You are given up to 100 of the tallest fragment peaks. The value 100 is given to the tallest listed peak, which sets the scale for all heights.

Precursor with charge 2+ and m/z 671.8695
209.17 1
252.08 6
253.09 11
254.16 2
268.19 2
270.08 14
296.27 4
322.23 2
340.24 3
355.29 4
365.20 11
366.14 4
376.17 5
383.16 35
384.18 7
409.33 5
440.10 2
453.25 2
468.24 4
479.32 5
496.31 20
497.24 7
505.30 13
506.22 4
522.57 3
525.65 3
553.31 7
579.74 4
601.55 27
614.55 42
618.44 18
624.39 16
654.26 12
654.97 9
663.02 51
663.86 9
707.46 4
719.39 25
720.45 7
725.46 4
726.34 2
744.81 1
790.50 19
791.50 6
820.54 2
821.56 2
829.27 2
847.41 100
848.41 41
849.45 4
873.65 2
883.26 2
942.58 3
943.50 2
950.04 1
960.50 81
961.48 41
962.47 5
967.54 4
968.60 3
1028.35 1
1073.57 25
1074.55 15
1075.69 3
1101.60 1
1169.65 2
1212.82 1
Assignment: [Delta:H(2)C(2)]-DKILGATIENSR
Confidence: good, 85%
Alternative assignments: anything else (speculative, 15%)
PTMs: an acetaldehyde adduct on the N-terminus; Precursor error: -0.6 ppm; Share of listed intensity explained: 83%; Backbone bonds with an ion: 9 of 11; Observed mass: 1341.724 Da
Peak annotations:
y3 376.17
y4 505.30
y5 618.44
y6 719.39
y7 790.50
y8 847.41
y9 960.50
y10 1073.57
y11^2 601.55
b2 270.08
b3 383.16
b4 496.31
b5 553.31
b6 624.39
b7 725.46
b9 967.54
y9-H2O 942.58
b2-H2O 252.08
b2-NH3 253.09
b3-H2O 365.20
b4-NH3 479.32
b7-H2O 707.46
b8-H2O 820.54
b8-NH3 821.56
a3 355.29
a4 468.24
precursor-H2O^2 663.02
b3 13C 384.18
b4 13C 497.24
y4 13C 506.22
y6 13C 720.45
b7 13C 726.34
y7 13C 791.50
y8 13C 848.41
y9 13C 961.48
b9 13C 968.60
y10 13C 1074.55

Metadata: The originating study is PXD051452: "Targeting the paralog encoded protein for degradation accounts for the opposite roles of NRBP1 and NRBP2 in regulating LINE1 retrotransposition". Source species: Homo sapiens. Sample conditions: strain: MCF-7; material: cells; extract: immunoprecipitate, in-gel trypsin digest. Protease for the digest: trypsin. Fragment masses are of low resolution, good to about 0.5 m/z.